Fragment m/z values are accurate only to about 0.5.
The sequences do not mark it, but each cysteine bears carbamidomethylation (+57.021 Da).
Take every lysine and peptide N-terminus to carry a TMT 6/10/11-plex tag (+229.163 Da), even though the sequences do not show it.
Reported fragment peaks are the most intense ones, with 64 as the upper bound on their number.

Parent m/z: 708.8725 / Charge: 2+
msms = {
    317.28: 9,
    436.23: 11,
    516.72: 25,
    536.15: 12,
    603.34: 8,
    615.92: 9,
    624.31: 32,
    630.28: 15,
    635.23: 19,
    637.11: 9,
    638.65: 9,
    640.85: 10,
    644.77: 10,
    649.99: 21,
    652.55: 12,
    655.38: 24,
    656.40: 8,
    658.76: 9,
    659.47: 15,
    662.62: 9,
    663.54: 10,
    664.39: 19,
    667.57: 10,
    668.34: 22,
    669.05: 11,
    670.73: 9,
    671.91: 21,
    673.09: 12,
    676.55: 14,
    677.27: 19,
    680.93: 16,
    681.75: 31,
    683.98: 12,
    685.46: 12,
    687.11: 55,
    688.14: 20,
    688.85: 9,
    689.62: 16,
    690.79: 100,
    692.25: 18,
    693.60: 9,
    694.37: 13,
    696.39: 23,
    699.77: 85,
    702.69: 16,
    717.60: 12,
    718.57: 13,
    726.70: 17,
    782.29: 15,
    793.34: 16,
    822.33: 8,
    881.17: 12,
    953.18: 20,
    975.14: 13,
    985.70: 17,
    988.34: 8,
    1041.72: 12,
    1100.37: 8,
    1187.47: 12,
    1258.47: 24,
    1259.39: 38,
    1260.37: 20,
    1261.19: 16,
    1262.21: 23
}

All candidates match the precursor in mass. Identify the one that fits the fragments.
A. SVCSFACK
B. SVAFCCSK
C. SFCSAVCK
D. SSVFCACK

SFCSAVCK, choice C. Looking at matched b and y ions, we get 6 for A, 3 for B, 10 for C and 6 for D.

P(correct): 0.98
Matched peaks:
y2: 536.15
y3: 635.23
y5: 793.34
y6: 953.18
y7: 1100.37
b1: 317.28
b3: 624.31
b5: 782.29
b6: 881.17
a2: 436.23
parent-H2O 2+: 699.77